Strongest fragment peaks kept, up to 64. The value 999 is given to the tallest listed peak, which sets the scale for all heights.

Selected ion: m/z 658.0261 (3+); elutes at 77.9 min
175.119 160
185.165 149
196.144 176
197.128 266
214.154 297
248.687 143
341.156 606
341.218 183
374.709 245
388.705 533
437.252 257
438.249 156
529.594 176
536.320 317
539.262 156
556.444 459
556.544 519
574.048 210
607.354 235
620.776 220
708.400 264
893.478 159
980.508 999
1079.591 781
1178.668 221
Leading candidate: QILTNSHVVSNATAVYVR
Match confidence: 0.99
Modified residues: none
Formula: C86H142N26O27
Calculated mass: 1971.0538 Da
Precursor error: +1.4 ppm
Share of listed intensity explained: 56%
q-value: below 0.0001
Protein match: Protease Do-like PDZ domain-containing protein (CHLRE_14g617600v5, A8HNV3)
Taxon: Chlamydomonas reinhardtii
Residues the ladder does not order: Q1-H7, N11-A12, Y16-V17
Peak assignments:
- y(1), 175.119
- a(2), 214.154
- b(7)-H2O++, 388.705
- y(3), 437.252
- b(8)-H2O++, 438.249
- y(4), 536.320
- y(5), 607.354
- y(6), 708.400
- b(8), 893.478
- y(9), 980.508
- b(10), 1079.591
- y(11), 1178.668

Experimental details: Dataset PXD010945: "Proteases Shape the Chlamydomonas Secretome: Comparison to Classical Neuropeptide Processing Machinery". The sample was prepared from Chlamydomonas reinhardtii. Recorded for this sample: material: soluble secretome of mating gametes; extract: SDS-PAGE gel slice, tryptic digest. Digestion of the proteins employed trypsin. Data were collected on Orbitrap Fusion.